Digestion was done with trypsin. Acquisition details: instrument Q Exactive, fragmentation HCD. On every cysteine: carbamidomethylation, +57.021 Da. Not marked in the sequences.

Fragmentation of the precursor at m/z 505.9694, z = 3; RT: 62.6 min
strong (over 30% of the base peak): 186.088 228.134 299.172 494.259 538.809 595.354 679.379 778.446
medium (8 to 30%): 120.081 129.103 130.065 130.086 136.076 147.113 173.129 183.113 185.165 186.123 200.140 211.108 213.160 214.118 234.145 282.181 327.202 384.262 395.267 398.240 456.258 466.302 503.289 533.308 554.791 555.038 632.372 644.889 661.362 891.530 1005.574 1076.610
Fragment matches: 129.103 is y1-H2O+, 130.086 is y1-NH3+, 136.076 is imm Y, 147.113 is y1+, 185.165 is int. VL-CO, 186.088 is int. AN, 186.123 is int. GK, 200.140 is a2+, 211.108 is b2-NH3+, 213.160 is int. VL, 214.118 is int. NV, 228.134 is b2+, 234.145 is y2+, 299.172 is int. LAN, 327.202 is b3+, 398.240 is int. NVLA, 494.259 is y4+, 503.289 is y9++, 538.809 is y10++, 595.354 is y11++, 644.889 is y12++, 661.362 is y6-H2O+, 679.379 is y6+, 778.446 is y7+, 891.530 is y8+, 1005.574 is y9+, 1076.610 is y10+
Possible peptides:
1. LNVLANIVGKPYSK 0.99
Precursor error: +2.8 ppm
Intensity explained: 80%
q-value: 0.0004
Neutral mass: 1514.886 Da
Order not shown by the fragments: L1-N2, G9-K10, P11-Y12